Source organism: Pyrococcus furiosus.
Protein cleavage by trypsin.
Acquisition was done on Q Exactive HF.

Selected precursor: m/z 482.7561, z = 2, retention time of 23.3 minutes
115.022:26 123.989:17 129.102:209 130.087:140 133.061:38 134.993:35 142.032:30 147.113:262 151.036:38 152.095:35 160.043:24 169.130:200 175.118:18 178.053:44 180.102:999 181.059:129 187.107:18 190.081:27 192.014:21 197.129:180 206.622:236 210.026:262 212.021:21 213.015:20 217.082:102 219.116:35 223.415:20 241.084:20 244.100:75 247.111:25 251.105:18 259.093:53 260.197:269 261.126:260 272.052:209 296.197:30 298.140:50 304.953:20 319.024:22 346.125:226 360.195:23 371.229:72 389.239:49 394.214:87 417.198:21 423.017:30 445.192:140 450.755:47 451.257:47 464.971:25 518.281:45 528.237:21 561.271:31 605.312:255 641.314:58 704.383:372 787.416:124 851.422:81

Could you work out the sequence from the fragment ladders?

Precursor (2+) at m/z 482.7561: neutral mass 963.498 Da.

The y-ion series, read from the C-terminus, with a start of 19.018 (water plus a proton):
y1 147.113: +128.095 = K
y2 260.197: +113.084 = L/I
y3 389.239: +129.042 = E
y4 518.281: +129.042 = E
y5 605.312: +87.031 = S
y6 704.383: +99.071 = V
y7 851.422: +147.039 = M(+15.99)
From the last y ion to the whole peptide (MH+): 113.08 = L/I

Reading from the N-terminal end, the b series starts at a proton (1.007):
b2 261.126: +260.119 = perhaps L/I + M(+15.99), or P + Y (order unknown)
b3 360.195: +99.069 = V

Result: LM(ox)VSEEIK, 963.495 Da (calculated). The ladders do not distinguish L from I.

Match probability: 0.99
Peaks accounted for: 704.383 y6, 260.197 y2, 147.113 y1, 261.126 b2, 605.312 y5, 346.125 internal SEE, 129.102 y1-H2O, 197.129 b2-CH4SO, 130.087 y1-NH3, 445.192 internal VSEE, 787.416 y7-CH4SO, 851.422 y7, 371.229 y3-H2O, 641.314 b6-CH4SO, 389.239 y3, 451.257 p-CH4SO++ M+1, 450.755 p-CH4SO++, 518.281 y4, 296.197 b3-CH4SO, 360.195 b3